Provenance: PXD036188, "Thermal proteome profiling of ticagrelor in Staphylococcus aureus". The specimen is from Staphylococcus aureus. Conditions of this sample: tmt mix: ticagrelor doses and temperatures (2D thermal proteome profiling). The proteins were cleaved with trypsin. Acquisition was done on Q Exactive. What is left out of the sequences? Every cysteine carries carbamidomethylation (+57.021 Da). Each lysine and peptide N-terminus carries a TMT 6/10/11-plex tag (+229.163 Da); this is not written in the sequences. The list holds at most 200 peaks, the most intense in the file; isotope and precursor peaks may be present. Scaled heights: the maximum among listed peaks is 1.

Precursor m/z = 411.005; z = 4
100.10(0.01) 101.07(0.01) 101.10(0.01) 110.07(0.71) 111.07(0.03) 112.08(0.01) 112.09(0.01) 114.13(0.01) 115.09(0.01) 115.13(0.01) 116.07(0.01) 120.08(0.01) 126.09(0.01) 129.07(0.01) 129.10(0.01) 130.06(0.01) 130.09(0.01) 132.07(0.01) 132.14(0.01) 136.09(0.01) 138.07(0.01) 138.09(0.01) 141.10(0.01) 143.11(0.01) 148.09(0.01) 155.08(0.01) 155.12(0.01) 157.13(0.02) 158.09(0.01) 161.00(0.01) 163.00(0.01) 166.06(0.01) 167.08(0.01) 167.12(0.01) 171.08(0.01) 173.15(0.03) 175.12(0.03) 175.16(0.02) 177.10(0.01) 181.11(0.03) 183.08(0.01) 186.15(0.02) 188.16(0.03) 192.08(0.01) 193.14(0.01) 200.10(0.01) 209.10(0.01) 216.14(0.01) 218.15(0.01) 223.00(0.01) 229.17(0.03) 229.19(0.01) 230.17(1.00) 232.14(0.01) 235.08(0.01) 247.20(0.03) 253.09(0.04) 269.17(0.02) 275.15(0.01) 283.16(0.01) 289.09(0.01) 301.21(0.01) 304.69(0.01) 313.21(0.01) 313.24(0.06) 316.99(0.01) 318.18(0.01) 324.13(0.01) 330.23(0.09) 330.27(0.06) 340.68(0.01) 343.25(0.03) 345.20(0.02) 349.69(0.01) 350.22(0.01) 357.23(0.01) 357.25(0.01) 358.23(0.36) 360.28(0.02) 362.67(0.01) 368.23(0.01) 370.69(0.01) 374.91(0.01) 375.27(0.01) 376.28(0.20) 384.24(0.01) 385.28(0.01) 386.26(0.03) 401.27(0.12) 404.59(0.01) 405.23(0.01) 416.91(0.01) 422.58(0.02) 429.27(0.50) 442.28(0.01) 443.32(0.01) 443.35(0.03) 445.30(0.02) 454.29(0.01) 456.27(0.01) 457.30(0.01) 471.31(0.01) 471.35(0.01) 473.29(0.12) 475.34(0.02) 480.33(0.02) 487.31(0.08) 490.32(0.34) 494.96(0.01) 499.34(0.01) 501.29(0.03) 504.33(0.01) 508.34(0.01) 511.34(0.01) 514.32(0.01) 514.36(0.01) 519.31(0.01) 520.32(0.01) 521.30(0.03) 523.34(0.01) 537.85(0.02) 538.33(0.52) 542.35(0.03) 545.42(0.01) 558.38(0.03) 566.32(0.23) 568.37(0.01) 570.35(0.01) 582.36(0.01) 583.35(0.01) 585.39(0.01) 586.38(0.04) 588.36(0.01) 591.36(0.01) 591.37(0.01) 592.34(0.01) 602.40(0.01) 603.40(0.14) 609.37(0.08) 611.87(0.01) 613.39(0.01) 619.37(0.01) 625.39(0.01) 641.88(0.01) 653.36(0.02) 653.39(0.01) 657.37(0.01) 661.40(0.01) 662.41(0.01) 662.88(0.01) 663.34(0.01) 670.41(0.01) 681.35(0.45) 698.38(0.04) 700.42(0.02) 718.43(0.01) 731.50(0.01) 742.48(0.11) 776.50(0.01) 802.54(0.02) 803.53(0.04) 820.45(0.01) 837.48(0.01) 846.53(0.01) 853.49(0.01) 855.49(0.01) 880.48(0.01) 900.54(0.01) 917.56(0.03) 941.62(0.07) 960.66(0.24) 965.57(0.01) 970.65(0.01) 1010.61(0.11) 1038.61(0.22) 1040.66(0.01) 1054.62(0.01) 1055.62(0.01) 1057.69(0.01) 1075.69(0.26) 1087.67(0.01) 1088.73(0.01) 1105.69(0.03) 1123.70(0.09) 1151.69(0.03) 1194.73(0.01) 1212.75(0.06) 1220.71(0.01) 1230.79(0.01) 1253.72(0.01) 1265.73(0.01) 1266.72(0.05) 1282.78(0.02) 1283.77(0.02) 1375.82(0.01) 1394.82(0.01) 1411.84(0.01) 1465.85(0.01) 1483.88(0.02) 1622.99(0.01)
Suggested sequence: QAHDKINK (very high)
Modified residues: only the fixed ones
Calculated monoisotopic mass: 1639.9978 Da
Share of listed intensity explained: 75%
Backbone bonds with an ion: 7 of 7
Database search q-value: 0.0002
Stretches of unproven order: none
Ion assignments:
101.07 → imm Q
110.07 → imm H
111.07 → imm H isotope
112.08 → imm H 2nd isotope
181.11 → int. AH-CO
209.10 → int. AH
230.17 → whole tag
253.09 → int. HD
275.15 → b3-NH3²⁺
324.13 → int. AHD
330.23 → a1
358.23 → b1
376.28 → y1
401.27 → a2
422.58 → b7³⁺
429.27 → b2
443.35 → int. KI-CO
471.35 → int. KI
473.29 → y2-NH3
490.32 → y2
538.33 → a3
566.32 → b3
585.39 → y3-H2O
586.38 → y3-NH3
603.40 → y3
653.36 → a4
663.34 → b4-H2O
681.35 → b4
700.42 → int. DKIN
960.66 → y4
1010.61 → a5
1038.61 → b5
1057.69 → y5-H2O
1075.69 → y5
1123.70 → a6
1151.69 → b6
1194.73 → y6-H2O
1212.75 → y6
1265.73 → b7
1283.77 → y7